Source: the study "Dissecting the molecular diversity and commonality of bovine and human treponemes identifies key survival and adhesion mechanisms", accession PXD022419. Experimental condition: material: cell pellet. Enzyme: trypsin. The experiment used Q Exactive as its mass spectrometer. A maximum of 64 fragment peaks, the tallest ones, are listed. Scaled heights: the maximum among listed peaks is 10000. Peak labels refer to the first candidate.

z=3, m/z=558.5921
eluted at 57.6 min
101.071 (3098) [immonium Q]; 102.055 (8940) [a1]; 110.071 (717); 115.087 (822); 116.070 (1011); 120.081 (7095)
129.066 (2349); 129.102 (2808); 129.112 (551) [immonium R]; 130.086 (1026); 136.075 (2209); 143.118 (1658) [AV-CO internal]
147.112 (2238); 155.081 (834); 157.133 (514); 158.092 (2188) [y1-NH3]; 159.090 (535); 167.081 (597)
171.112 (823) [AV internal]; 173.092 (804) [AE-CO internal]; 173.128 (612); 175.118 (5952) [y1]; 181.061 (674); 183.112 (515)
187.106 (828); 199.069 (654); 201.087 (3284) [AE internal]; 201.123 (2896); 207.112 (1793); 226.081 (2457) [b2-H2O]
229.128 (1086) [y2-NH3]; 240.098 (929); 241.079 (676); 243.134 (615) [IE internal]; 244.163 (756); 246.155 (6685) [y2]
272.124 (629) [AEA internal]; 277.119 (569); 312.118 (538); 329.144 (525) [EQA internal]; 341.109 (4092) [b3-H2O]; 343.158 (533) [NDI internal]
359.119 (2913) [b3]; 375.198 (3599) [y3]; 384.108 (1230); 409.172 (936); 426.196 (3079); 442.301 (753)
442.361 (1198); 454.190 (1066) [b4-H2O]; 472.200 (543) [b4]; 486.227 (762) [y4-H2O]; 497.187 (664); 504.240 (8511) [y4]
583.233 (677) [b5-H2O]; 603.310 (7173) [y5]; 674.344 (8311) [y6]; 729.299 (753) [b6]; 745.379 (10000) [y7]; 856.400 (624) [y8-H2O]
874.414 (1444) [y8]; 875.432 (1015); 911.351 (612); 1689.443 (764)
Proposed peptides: {"ENDIEQAEAAVEEAR": "99%"}
Elemental formula: C67H108N20O30; Mass error: +0.3 ppm; Bond coverage: 11 of 14; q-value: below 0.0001; Protein: Cytochrome c-type biogenesis protein H TPR domain-containing protein (HMPREF9195_01788, A0AA87NQN6); Observed mass: 1672.754 Da; Stretches of unproven order: E1-D3, E5-Q6